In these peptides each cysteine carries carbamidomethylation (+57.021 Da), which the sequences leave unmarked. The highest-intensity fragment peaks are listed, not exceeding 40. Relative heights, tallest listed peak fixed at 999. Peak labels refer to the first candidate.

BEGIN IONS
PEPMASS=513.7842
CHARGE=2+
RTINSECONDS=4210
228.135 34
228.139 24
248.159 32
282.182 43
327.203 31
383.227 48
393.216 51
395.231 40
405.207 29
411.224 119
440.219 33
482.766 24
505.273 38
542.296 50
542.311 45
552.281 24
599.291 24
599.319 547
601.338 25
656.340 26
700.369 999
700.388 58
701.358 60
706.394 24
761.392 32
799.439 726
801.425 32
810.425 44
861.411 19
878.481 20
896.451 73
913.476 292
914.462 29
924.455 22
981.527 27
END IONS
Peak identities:
248.159 → y2 +TK
395.231 → y3 +F
542.296 → y4 +F
599.319 → y5 +G
700.369 → y6 +T
799.439 → y7 +V
913.476 → y8 +N
228.135 → b2 +LN
327.203 → b3 +V
896.451 → y8-NH3
411.224 → b4-NH3
761.392 → b7-H2O
505.273 → precursor-NH3^2
Top hit: LNVTGFFTK
Confidence: very high, 99%
Elemental formula: C49H75N11O13
Error: -0.7 ppm
Matched intensity: 80%
Order not fixed by the main ion series: T8-K9

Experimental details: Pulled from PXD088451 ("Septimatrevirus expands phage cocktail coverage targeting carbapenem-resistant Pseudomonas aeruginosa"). Proteolysis: trypsin. Spectra from timsTOF HT.